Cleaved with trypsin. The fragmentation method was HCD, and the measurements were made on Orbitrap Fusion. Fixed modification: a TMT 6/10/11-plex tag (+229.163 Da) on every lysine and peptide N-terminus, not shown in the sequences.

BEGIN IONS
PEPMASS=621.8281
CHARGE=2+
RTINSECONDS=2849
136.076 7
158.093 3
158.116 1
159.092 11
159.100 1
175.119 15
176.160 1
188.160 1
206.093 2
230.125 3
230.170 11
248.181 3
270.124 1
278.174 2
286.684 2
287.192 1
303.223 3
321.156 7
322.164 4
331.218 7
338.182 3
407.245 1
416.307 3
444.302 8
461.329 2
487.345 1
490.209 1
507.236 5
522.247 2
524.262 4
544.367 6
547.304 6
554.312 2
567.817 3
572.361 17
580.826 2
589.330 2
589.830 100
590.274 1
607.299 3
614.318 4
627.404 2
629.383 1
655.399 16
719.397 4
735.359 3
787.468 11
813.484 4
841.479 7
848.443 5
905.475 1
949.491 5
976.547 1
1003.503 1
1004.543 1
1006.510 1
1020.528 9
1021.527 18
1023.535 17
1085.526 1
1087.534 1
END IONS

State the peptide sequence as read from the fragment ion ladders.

From precursor m/z 621.8281 and charge 2+, the neutral mass comes to 1241.642 Da.

y ions in order from the C-terminus, measured from water plus a proton (19.018):
y1 175.119: +156.101 = R
y2 338.182: +163.063 = Y
y3 524.262: +186.080 = W
Step from the final y ion to the whole peptide (MH+): 718.39 = a gap (residues unknown)

We read the b series from the N-terminus, starting from a proton (1.007):
b1 331.218: +330.211 = T with the terminal +229.16
b2 444.302: +113.084 = L/I
b3 572.361: +128.059 = Q
b4 719.397: +147.036 = M(+15.99)
b5 905.475: +186.078 = W
Difference between MH+ less water and the last b ion: 319.16 = a gap that fits R + Y (order open)

With a calculated mass of 1241.643 Da, TLQM[Oxidation]WYR is the matched peptide. The steps do not tell L from I, so the letters chosen there are not shown by the ladders.

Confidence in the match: 99%
Matched peaks:
136.076  immonium Y
158.093  y1-NH3
159.092  immonium W
175.119  y1
230.170  tag ion
303.223  a1
321.156  y2-NH3
331.218  b1
338.182  y2
416.307  a2
444.302  b2
507.236  y3-NH3
524.262  y3
544.367  a3
572.361  b3
589.830  p-CH4SO++
607.299  y4-CH4SO
655.399  b4-CH4SO
719.397  b4
735.359  y5-CH4SO
841.479  b5-CH4SO
848.443  y6-CH4SO
905.475  b5
1004.543  b6-CH4SO